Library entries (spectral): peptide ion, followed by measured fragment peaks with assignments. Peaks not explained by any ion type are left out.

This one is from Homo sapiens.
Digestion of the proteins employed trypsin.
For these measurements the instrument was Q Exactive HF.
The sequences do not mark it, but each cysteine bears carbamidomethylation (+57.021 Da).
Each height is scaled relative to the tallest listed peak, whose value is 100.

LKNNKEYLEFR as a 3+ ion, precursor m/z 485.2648
```text
120.081 39 <imm F>
129.113 10 <imm R>
136.076 44 <imm Y>
158.093 10 <y1-NH3>
175.118 58 <y1>
226.119 28 <y3^2>
305.160 11 <y2-NH3>
322.187 100 <y2>
451.232 64 <y3>
564.316 69 <y4>
598.292 21 <y9-NH3^2>
606.803 22 <y9^2>
662.345 9 <y10-NH3^2>
670.849 32 <y10^2>
727.378 88 <y5>
838.406 8 <y6-H2O>
856.424 55 <y6>
984.521 7 <y7>
1098.558 10 <y8>
```
Reliability: 0.99